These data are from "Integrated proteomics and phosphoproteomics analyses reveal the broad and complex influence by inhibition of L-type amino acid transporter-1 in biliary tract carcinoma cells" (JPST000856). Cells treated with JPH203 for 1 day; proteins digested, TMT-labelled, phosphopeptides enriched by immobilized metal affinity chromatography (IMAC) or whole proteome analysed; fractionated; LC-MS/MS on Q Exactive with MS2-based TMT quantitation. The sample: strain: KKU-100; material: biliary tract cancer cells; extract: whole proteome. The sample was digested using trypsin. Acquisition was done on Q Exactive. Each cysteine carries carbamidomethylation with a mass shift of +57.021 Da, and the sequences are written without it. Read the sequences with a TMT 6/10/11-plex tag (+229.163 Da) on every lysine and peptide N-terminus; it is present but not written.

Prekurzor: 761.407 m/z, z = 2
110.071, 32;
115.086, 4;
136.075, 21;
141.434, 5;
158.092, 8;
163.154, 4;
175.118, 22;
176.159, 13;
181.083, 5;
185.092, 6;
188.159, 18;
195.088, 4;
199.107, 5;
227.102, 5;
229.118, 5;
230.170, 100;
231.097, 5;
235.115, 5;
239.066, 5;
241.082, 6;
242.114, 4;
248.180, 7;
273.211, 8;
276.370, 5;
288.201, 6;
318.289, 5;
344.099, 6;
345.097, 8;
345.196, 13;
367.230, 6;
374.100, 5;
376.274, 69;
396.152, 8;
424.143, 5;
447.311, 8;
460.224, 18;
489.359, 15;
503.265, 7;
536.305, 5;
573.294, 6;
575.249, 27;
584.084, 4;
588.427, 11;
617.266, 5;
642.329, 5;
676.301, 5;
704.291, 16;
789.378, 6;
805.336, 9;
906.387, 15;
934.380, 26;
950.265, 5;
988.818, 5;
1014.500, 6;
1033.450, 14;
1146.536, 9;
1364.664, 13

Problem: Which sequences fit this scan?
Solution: DDDETEVLK - 0.99

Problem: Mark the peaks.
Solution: 230.170 -> whole tag; 345.196 -> b1; 376.274 -> y1; 460.224 -> b2; 489.359 -> y2; 575.249 -> b3; 588.427 -> y3; 676.301 -> a4; 704.291 -> b4; 805.336 -> b5; 906.387 -> a6; 934.380 -> b6; 1033.450 -> b7; 1146.536 -> b8

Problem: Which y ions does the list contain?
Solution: y1, y2 and y3.

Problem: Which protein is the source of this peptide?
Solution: X-ray repair cross-complementing protein 5 (XRCC5, P13010), residues 299 to 307.

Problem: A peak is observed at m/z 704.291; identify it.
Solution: The annotation at m/z 704.291 is b4, which stands for the first 4 residues (DDDE), charge 1+.